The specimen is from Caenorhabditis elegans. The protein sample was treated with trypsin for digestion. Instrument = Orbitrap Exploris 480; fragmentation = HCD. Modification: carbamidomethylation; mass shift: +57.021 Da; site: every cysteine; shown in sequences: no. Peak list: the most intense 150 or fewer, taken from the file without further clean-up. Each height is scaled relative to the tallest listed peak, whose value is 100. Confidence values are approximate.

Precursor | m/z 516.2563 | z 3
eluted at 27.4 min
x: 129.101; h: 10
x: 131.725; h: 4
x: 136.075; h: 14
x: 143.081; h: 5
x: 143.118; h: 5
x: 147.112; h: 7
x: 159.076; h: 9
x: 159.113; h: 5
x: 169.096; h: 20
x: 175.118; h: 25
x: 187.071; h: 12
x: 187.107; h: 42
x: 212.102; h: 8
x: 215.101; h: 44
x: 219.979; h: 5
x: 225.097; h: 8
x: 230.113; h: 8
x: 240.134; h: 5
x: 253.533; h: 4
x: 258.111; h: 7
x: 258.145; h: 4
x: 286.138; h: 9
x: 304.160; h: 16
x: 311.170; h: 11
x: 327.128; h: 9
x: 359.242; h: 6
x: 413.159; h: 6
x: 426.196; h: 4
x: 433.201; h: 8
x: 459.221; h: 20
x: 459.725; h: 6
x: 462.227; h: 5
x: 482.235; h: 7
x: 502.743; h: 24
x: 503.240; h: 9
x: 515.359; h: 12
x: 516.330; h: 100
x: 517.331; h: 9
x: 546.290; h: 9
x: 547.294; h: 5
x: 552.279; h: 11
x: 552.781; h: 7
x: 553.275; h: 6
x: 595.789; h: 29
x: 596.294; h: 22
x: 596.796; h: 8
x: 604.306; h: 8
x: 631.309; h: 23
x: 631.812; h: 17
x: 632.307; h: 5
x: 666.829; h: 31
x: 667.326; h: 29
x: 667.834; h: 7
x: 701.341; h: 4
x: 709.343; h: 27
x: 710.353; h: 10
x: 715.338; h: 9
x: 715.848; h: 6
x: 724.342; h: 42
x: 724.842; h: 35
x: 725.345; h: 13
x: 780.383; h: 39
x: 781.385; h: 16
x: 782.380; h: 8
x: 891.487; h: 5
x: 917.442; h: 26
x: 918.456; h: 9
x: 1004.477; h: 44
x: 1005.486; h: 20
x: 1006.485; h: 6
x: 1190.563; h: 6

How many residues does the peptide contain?
The peptide has 14 residues.

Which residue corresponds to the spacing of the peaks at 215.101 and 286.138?
A residue mass of 71.037, that of alanine (A), matches the observed gap of 71.037.

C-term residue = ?
R, that is, arginine.

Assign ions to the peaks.
175.118 [y1 +R], 304.160 [y2 +E], 433.201 [y3 +E], 546.290 [y4 +I], 709.343 [y5 +Y], 780.383 [y6 +A], 917.442 [y7 +H], 459.221 [y7(2+)], 1004.477 [y8 +S], 502.743 [y8(2+)], 552.279 [y9(2+) +V], 1190.563 [y10 +S], 595.789 [y10(2+)], 631.309 [y11(2+) +A], 666.829 [y12(2+) +A], 724.342 [y13(2+) +D], 215.101 [b2 +VD], 286.138 [b3 +A], 715.338 [y13-H2O(2+)], 426.196 [b5-H2O], 187.107 [a2], 258.145 [a3], 143.081 [int AA], 159.076 [int AS], 187.071 [int DA], 212.102 [int AAS-H2O], 225.097 [int SH], 230.113 [int AAS], 136.075 [Imm-Y], 459.725 [y7(2+) 13C], 547.294 [y4 13C], 552.781 [y9(2+) 13C], 596.294 [y10(2+) 13C], 596.796 [y10(2+) 13C2], 631.812 [y11(2+) 13C], 667.326 [y12(2+) 13C], 667.834 [y12(2+) 13C2], 724.842 [y13(2+) 13C], 725.345 [y13(2+) 13C2], 781.385 [y6 13C], 1005.486 [y8 13C], 1006.485 [y8 13C2]

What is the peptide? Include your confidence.
VDAASVSHAYIEER (0.99)

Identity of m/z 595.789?
The peak at m/z 595.789 comes from y10(2+), that is, the last 10 residues (SVSHAYIEER), charge 2+.

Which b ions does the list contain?
b2 and b3.